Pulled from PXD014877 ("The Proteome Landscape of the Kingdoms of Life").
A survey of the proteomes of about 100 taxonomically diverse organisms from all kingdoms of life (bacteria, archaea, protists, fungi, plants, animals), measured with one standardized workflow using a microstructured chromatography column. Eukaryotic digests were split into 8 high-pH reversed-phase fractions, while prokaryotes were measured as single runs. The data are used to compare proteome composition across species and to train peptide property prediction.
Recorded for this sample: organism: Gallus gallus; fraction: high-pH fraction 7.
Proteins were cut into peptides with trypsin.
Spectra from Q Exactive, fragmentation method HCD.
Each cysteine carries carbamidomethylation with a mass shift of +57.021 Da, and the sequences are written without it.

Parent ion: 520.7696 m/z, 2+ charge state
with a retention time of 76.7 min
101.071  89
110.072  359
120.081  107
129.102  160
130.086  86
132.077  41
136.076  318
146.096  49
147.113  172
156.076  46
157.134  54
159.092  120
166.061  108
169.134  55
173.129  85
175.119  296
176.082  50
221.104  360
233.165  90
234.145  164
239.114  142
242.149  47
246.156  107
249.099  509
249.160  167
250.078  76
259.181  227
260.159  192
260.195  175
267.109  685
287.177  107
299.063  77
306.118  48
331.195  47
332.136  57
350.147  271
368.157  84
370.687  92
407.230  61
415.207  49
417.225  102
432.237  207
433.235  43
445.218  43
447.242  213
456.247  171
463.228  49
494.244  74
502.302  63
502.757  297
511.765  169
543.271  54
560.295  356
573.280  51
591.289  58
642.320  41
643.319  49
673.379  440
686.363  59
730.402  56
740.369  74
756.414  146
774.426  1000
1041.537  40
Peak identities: 175.12 y1 | 246.16 y2 | 432.24 y3 | 560.30 y4 | 673.38 y5 | 774.43 y6 | 456.25 y7(2+) | 267.11 b2 | 368.16 b3 | 415.21 y3-NH3 | 543.27 y4-NH3 | 756.41 y6-H2O | 447.24 y7-H2O(2+) | 249.10 b2-H2O | 350.15 b3-H2O | 463.23 b4-H2O | 591.29 b5-H2O | 239.11 a2 | 511.77 prec-H2O(2+) | 242.15 internal-LQ | 101.07 Q immonium | 110.07 H immonium | 159.09 W immonium
Suggested sequence: EHTLQWAR
Confidence in the match: 0.50
Competing matches: EHTIQWAR (confidence 0.50)
These differ only by I and L, which have the same mass.